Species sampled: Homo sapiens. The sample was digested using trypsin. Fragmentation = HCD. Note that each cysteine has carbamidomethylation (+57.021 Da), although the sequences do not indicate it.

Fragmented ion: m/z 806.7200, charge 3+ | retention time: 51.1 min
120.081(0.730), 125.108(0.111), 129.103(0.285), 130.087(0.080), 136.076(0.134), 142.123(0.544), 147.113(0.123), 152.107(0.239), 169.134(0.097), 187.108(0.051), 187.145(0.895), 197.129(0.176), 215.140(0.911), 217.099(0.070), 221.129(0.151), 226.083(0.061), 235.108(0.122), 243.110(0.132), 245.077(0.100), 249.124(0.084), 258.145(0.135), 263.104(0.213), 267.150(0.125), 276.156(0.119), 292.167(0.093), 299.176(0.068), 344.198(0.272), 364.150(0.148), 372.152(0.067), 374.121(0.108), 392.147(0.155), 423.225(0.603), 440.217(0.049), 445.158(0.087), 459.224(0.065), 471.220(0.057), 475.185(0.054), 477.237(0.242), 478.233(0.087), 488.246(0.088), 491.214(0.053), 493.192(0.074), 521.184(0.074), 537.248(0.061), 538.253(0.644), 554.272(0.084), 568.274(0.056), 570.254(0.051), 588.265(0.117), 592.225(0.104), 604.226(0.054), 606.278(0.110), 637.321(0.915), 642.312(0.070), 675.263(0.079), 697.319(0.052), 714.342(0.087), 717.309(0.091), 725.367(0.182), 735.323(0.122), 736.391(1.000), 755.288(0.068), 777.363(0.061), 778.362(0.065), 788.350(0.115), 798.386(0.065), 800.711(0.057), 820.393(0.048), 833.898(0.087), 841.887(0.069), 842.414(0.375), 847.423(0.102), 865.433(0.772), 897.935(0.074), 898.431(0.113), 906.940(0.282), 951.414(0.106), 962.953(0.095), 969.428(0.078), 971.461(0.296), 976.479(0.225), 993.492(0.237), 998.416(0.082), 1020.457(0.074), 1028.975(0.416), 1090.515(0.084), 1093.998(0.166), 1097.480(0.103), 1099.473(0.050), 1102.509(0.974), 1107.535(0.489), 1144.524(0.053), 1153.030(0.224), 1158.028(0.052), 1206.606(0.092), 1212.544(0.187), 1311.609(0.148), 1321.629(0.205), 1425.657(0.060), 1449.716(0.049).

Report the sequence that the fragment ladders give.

Precursor: m/z 806.7200; charge: 3+; neutral mass: 2417.138 Da.

Beginning at water plus a proton (19.018), read the y ions from the C-terminus:
y1 147.113: +128.095 = K
y2 276.156: +129.043 = E
y3 423.225: +147.069 = F
y4 538.253: +115.028 = D
y5 637.321: +99.068 = V
y6 736.391: +99.070 = V
y7 865.433: +129.042 = E
y8 993.492: +128.059 = Q
y9 1107.535: +114.043 = N
y10 1206.606: +99.071 = V
y11 1321.629: +115.023 = a gap consistent with D
y12 1449.716: +128.087 = K
From the last y ion to the intact peptide (MH+): 968.43 = residues left unassigned

b-ion ladder, read starting at the N-terminus, from a single proton (1.007):
b2 215.140: +214.133 = possibly L/I + T (order not shown)
b4 477.237: +262.097 = possibly D + F, or M + M (order not shown)
b5 606.278: +129.041 = E
b6 735.323: +129.045 = E
b8 969.428: +234.105 = possibly A + Y, or F + S, or H + P (order not shown)
b10 1212.544: +243.116 = possibly D + K, or G + W, or R + S (order not shown)
b11 1311.609: +99.065 = V
b12 1425.657: +114.048 = N

What the steps support is <214.133><262.097>EE<234.105>K<115.023>VNQEVVDFEK; they leave the rest open.

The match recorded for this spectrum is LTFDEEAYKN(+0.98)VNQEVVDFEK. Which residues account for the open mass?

214.133 = LT (calculated 214.132)
262.097 = FD (calculated 262.095)
234.105 = AY (calculated 234.100)
115.023 = N(+0.98) (calculated 115.027)
The whole peptide comes to 2417.127 Da, against 2417.138 measured.

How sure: very strong
Marked peaks:
imm(F): 120.081
y1-H2O: 129.103
y1-NH3: 130.087
imm(Y): 136.076
y1: 147.113
a2: 187.145
b2-H2O: 197.129
b2: 215.140
TF-CO internal: 221.129
AY internal: 235.108
NQ internal: 243.110
DE internal: 245.077
TF internal: 249.124
y2-H2O: 258.145
FD internal: 263.104
y2: 276.156
YK internal: 292.167
b3-H2O: 344.198
TFD internal: 364.150
NQE internal: 372.152
DEE internal: 374.121
FDE internal: 392.147
y3: 423.225
DEEA internal: 445.158
b4-H2O: 459.224
VNQE internal: 471.220
b4: 477.237
AYKN(+0.98) internal: 478.233
y8-H2O^2: 488.246
VDFE internal: 491.214
TFDE internal: 493.192
y4: 538.253
y9^2: 554.272
b5-H2O: 588.265
b5: 606.278
y5: 637.321
b6-H2O: 717.309
y12^2: 725.367
b6: 735.323
y6: 736.391
b13^2: 777.363
b7-H2O: 788.350
y13-NH3^2: 798.386
p-H2O^3: 800.711
y14-NH3^2: 833.898
b14^2: 841.887
y14^2: 842.414
y7-H2O: 847.423
y7: 865.433
y15-H2O^2: 897.935
y15-NH3^2: 898.431
y15^2: 906.940
b8-H2O: 951.414
y16-NH3^2: 962.953
b8: 969.428
y16^2: 971.461
y8: 993.492
y17-NH3^2: 1020.457
y17^2: 1028.975
y9-NH3: 1090.515
y18-NH3^2: 1093.998
y18^2: 1102.509
y9: 1107.535
y19-NH3^2: 1144.524
y19^2: 1153.030
y10: 1206.606
b10: 1212.544
b11: 1311.609
y11: 1321.629
b12: 1425.657
y12: 1449.716